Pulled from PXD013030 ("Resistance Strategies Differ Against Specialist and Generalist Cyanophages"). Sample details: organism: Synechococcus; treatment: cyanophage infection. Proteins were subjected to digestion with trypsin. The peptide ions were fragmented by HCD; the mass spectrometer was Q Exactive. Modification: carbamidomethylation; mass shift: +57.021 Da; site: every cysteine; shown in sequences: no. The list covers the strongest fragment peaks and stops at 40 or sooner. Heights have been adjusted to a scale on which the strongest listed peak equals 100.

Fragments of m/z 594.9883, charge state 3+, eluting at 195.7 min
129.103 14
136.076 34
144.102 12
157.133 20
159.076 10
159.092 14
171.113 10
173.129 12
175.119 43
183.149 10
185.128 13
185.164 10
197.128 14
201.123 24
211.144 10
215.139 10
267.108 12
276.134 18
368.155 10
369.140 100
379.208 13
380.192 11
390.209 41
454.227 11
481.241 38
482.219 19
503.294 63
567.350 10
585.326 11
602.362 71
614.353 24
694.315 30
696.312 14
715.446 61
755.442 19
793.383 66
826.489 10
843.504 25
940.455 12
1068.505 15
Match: EHIAAGDVFQLVLSQR
Chance of being right: 65%
Other contenders: EHIAAGDVFQLVISQR - 35%
Mass alone cannot separate the I and L versions.
Marked peaks for the first candidate:
- y1 +R, 175.119
- y3 +SQ, 390.209
- y4 +L, 503.294
- y5 +V, 602.362
- y6 +L, 715.446
- y7 +Q, 843.504
- b2 +EH, 267.108
- b3 +I, 380.192
- b7, 694.315
- b8 +V, 793.383
- b9 +F, 940.455
- b10 +Q, 1068.505
- internal IA-CO, 157.133
- internal LS-CO, 173.129
- internal IA, 185.128
- internal LS, 201.123
- internal FQ, 276.134